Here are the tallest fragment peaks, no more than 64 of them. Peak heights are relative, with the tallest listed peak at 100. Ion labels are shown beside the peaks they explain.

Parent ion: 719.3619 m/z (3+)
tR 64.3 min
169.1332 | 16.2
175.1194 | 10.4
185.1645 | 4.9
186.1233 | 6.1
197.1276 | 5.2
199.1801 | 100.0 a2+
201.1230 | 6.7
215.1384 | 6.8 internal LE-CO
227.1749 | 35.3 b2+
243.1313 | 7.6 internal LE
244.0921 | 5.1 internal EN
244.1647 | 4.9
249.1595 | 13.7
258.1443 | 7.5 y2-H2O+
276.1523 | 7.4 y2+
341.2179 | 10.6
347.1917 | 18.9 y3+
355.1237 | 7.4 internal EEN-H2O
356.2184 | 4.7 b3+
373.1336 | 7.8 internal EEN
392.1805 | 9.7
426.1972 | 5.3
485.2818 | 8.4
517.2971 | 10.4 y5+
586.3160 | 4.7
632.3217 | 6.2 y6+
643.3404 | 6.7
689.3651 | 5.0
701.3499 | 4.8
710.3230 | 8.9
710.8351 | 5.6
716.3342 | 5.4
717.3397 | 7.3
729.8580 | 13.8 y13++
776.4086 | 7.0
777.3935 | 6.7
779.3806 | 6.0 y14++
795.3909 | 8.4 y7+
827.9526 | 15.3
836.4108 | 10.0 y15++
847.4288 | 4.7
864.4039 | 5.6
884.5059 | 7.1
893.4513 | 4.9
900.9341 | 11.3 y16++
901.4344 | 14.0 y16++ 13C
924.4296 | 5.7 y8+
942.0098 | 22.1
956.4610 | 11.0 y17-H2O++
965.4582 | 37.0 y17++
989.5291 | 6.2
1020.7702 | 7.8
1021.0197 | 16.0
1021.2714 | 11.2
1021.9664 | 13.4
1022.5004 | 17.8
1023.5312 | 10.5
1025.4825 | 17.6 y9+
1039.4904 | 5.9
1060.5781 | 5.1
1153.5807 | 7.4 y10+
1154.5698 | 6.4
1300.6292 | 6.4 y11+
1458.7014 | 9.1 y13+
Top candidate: LLEENVSAFKTEYDAVAEK, near certain, 99%
Mods: none | Molecular formula: C96H150N22O34 | Theoretical neutral mass: 2155.0685 Da | Explained intensity: 54% | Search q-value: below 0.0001 | Protein: Structural maintenance of chromosomes protein 4 (SMC4, Q9NTJ3) | Position in protein: 858-876 | Organism: Homo sapiens

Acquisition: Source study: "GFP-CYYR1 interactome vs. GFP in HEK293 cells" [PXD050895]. The biological source of the sample is Homo sapiens. Conditions of this sample: strain: HEK293; material: cell lysate; extract: GFP-Trap affinity pull-down. Digestion: trypsin. MS instrument: Q Exactive HF-X | fragmentation: HCD.